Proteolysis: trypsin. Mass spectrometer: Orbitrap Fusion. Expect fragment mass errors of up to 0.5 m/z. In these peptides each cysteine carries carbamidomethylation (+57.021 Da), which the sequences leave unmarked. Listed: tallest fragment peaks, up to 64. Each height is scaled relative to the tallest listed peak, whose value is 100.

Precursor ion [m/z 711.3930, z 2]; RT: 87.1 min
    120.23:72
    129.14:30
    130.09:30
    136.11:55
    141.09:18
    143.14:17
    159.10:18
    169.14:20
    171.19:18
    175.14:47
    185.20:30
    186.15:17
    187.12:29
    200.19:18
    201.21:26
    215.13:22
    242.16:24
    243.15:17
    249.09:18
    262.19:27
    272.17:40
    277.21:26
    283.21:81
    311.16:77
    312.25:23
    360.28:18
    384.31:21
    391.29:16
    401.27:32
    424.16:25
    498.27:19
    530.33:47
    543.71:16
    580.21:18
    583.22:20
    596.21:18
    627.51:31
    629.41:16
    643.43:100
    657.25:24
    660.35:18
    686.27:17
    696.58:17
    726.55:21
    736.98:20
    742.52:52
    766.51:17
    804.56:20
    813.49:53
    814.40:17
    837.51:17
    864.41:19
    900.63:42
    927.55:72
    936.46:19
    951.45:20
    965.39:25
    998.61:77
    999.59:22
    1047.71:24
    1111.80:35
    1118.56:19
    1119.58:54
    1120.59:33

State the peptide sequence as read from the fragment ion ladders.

With m/z 711.3930 and charge 2+, the precursor has a neutral mass of 1420.771 Da.

y ladder, starting at 19.018 for water plus a proton, read from the C-terminus:
y1 175.14: +156.12 = R
y2 272.17: +97.03 = P
y4 498.27: +226.10 = a gap, perhaps E + P, or L/I + L/I
y5 627.51: +129.24 = E
y6 726.55: +99.04 = V
y7 813.49: +86.94 = S
y8 927.55: +114.06 = N
y9 998.61: +71.06 = A
y10 1111.80: +113.19 = L/I
Delta mass, final y ion to intact peptide (MH+): 309.98 = a gap, perhaps F + Y, or M(+15.99) + Y

b series from the N-terminal end, starting value H+ (1.007):
b2 311.16: +310.15 = a gap, perhaps F + Y, or M(+15.99) + Y
b3 424.16: +113.00 = L/I

Reading, N- to C-terminus: <gap 310.15>LANSVE<gap 226.10>PR (unresolved stretches are given as masses). L is written for L/I.

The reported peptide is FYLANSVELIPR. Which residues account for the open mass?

- FY: calculated 310.132, observed 310.15
- LI: calculated 226.168, observed 226.10
Total: 1420.771 Da calculated, 1420.771 Da from the precursor.

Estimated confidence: almost certain
Explained peaks:
Imm-Y	136.11
y1	175.14
y2	272.17
a2	283.21
b2	311.16
b3	424.16
y4	498.27
y5	627.51
y6	726.55
y7	813.49
y7 13C	814.40
y8	927.55
y9	998.61
y9 13C	999.59
y10	1111.80